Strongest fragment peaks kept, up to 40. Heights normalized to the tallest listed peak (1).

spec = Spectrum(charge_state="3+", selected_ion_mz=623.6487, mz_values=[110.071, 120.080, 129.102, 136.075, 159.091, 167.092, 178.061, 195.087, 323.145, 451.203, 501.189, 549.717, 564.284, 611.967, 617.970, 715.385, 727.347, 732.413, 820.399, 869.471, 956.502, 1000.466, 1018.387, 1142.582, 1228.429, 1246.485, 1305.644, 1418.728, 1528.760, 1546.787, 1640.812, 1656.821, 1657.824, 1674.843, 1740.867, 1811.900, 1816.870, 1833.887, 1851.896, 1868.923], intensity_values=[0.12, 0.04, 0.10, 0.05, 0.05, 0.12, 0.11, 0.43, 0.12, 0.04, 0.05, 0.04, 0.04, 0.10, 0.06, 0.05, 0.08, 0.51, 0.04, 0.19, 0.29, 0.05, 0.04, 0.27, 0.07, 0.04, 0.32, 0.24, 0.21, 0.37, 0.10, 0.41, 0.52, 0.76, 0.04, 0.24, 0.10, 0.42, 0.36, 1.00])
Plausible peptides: {"GHQQLYWSHPRKFGQ": 0.99}
Modified residues: none
Mass error: +0.7 ppm
Explained intensity: 78%
Backbone bonds with an ion: 9 of 14
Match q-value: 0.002
Protein: Small ribosomal subunit protein uS14 (RPS29, P62273)
Precursor neutral mass: 1867.924 Da
Residues whose order the peaks leave open: P10-Q15
Fragment annotation: precursor 1868.923, y13 1674.843, y13-NH3 1657.824, y6 732.413, b2 195.087, y13-H2O 1656.821, y12 1546.787, y10 1305.644, y8 956.502, y9 1142.582, y11 1418.728, y14 1811.900, y7 869.471, a2 167.092, Imm-H 110.071, b3 323.145, b6 727.347, precursor-NH3^3+ 617.970, Imm-Y 136.075, Imm-W 159.091, b8 1000.466, y6-NH3 715.385, b5 564.284, b4 451.203, Imm-F 120.080

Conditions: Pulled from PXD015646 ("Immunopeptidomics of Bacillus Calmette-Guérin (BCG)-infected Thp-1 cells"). Which protease was used? None; the peptides were measured undigested. Instrument of acquisition: Orbitrap Fusion Lumos.